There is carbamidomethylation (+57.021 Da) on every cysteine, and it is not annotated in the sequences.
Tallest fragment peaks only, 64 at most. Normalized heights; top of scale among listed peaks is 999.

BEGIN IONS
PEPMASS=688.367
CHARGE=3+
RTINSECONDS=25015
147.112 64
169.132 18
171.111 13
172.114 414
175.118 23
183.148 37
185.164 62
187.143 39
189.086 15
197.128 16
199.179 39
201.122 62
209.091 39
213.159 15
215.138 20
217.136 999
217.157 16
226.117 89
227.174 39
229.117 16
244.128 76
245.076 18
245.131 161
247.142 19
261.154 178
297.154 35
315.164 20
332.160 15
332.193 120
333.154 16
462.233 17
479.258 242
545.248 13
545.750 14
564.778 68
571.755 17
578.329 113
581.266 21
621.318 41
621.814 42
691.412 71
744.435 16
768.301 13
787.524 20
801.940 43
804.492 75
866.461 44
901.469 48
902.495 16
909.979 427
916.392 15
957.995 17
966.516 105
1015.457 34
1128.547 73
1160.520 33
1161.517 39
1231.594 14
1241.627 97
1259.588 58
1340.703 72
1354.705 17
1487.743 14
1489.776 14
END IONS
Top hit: MLSEDELRDAVLLVFANK
Probability: 99%
Protein match: ADP-ribosylation factor (TRIADDRAFT_19616, B3RIL9) | Position in protein: 110-127 | Order not fixed by the main ion series: E6-D9
Fragment ions: 147.11 is y1 +K, 261.15 is y2 +N, 332.19 is y3 +A, 479.26 is y4 +F, 578.33 is y5 +V, 691.41 is y6 +L, 804.49 is y7 +L, 744.44 is y13^2+, 801.94 is y14^2+ +D, 909.98 is y16^2+ +SE, 966.52 is y17^2+ +L, 245.13 is b2 +ML, 332.16 is b3 +S, 545.25 is b9^2+, 1160.52 is b10 +A, 1259.59 is b11 +V, 866.46 is b15^2+, 244.13 is y2-NH3, 315.16 is y3-NH3, 462.23 is y4-NH3, 901.47 is y16-NH3^2+, 958.00 is y17-NH3^2+, 571.76 is b10-H2O^2+, 217.14 is a2, 1231.59 is a11, 171.11 is internal-AV, 185.16 is internal-VL-CO, 199.18 is internal-LL-CO, 201.12 is internal-LS, 213.16 is internal-VL, 227.17 is internal-LL, 245.08 is internal-ED, 247.14 is internal-VF, 333.15 is internal-FAN, 545.75 is b9^2+ isotope, 1161.52 is b10 isotope

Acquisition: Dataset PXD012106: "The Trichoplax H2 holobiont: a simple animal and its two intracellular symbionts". The sample was sourced from Trichoplax sp. H2. Sample details: material: whole animals. Proteins were subjected to digestion with trypsin. Fragmentation was carried out by HCD, with Q Exactive as the instrument.